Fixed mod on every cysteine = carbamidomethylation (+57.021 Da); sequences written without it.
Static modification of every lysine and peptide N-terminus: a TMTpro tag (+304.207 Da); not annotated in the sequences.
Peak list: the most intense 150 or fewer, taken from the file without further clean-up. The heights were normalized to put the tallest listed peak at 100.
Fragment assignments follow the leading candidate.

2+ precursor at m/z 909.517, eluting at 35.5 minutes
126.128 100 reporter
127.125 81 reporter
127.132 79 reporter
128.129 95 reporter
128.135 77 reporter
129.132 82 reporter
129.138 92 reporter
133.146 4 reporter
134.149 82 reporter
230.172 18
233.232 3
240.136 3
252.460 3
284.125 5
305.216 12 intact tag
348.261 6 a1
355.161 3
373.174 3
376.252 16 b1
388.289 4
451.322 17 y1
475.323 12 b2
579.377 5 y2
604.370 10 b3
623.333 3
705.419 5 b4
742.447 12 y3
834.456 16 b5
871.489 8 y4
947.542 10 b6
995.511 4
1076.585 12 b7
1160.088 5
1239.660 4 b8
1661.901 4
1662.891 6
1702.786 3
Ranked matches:
  AVETELEYQK 99%
Calculated mass: 1817.0068 Da | Explained intensity: 93% | Bonds covered: 9 of 9 | Protein's organism: Mus musculus | Observed mass: 1817.019 Da | Order not shown by the fragments: none

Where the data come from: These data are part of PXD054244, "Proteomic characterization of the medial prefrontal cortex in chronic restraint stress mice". The sample was taken from Mus musculus. Proteins were proteolysed with trypsin. The instrument was Orbitrap Fusion Lumos.